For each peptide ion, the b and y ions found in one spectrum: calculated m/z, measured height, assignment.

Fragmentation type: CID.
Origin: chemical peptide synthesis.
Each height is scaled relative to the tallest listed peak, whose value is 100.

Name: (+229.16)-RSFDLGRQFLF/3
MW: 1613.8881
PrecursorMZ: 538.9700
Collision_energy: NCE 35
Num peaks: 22
166.086 3 y1
193.639 2 b1^2+
237.155 4 b2^2+
279.170 2 y2
310.690 3 b3^2+
368.203 100 b4^2+
386.271 1 b1
424.745 2 b5^2+
426.239 1 y3
440.756 4 y7^2+
453.256 2 b6^2+
473.303 1 b2
531.306 4 b7^2+
595.336 2 b8^2+
620.372 2 b3
668.870 11 b9^2+
725.412 13 b10^2+
735.399 15 b4
767.420 4 y6
848.483 3 b5
880.504 30 y7
1142.599 1 y9

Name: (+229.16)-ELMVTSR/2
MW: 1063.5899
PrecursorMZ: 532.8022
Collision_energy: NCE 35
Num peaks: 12
175.119 34 y1
262.151 6 y2
359.213 44 b1
363.199 9 y3
462.267 19 y4
472.297 55 b2
593.308 23 y5
603.337 83 b3
702.406 100 b4
706.392 70 y6
803.453 58 b5
890.485 33 b6

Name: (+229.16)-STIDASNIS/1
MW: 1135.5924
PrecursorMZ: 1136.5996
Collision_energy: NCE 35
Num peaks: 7
418.250 6 b2
531.334 11 b3
646.361 88 b4
717.398 25 b5
804.430 23 b6
918.473 78 b7
1031.557 100 b8